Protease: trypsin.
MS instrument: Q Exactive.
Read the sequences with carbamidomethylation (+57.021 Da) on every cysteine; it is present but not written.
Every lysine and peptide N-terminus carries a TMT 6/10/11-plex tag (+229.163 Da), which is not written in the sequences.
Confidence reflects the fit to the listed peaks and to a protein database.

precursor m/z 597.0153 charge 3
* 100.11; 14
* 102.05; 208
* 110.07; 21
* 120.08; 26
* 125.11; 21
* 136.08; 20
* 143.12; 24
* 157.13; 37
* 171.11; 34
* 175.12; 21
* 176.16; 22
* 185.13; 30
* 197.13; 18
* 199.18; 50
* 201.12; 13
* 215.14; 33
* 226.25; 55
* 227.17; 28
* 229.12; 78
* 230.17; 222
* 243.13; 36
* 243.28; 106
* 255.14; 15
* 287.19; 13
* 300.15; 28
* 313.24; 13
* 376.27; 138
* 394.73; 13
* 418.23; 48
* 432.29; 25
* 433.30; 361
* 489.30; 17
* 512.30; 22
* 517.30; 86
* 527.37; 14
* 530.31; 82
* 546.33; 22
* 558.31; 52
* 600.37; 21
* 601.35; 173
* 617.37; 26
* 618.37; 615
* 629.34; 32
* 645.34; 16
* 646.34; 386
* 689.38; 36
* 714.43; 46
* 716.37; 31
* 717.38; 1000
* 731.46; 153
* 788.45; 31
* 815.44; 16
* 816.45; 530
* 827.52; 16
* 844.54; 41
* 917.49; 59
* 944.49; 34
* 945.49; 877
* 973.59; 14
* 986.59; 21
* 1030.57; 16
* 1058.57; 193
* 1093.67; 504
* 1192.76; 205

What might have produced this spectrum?
GMVEAVELIANGK
ID confidence: 99%

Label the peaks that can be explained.
717.38 b5; 945.49 b7; 618.37 y4; 816.45 b6; 646.34 b4; 433.30 y2; 230.17 tag ion; 102.05 immonium E; 1058.57 b8; 601.35 y4-NH3; 731.46 y5; 376.27 y1; 517.30 b3; 530.31 y3-NH3; 229.12 int(VE); 917.49 a7; 199.18 int(LI-CO); 418.23 b2; 714.43 y5-NH3; 844.54 y6; 157.13 int(IA-CO); 689.38 a5; 243.13 int(EL); 171.11 int(AV); 215.14 int(EL-CO); 788.45 a6; 185.13 int(IA); 227.17 int(LI); 300.15 int(VEA); 143.12 int(AV-CO); 600.37 y4-H2O; 489.30 a3; 1030.57 a8; 827.52 y6-NH3; 973.59 y7; 287.19 b1; 201.12 int(VE-CO)

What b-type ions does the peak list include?
b1, b2, b3, b4, b5, b6, b7 and b8.

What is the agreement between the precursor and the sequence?
With a calculated m/z of 597.0146, the error comes to +1.1 ppm.

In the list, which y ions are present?
y1, y2, y4, y5, y6 and y7.